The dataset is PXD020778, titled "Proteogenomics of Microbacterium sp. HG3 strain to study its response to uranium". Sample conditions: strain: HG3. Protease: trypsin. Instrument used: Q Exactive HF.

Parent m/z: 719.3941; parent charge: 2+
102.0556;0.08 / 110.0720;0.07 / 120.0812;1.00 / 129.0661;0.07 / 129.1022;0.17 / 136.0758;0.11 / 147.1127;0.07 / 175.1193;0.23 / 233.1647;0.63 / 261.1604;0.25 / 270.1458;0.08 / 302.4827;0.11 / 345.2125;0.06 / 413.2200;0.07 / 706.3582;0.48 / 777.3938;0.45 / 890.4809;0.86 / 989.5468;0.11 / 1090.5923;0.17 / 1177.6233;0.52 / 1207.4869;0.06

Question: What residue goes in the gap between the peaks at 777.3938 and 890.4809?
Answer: A difference of 113.0871 is observed; it matches leucine or isoleucine (L/I), residue mass 113.0841.

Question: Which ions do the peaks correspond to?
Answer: 175.1193: y1 +R; 706.3582: y6; 777.3938: y7 +A; 890.4809: y8 +L; 989.5468: y9 +V; 1090.5923: y10 +T; 1177.6233: y11 +S; 261.1604: b2 +FL; 233.1647: a2; 129.0661: internal AG; 102.0556: immonium E; 120.0812: immonium F

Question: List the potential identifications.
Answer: FLSTVLAGLMTER, 99%

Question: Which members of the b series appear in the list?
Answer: b2.

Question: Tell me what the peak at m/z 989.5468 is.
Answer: The peak at m/z 989.5468 is assigned to y9, which represents the last 9 residues (VLAGLMTER), charge 1+.

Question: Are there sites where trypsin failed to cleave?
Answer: The peptide contains none.

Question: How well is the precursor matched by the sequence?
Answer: Calculated m/z: 719.3921; error: +2.7 ppm.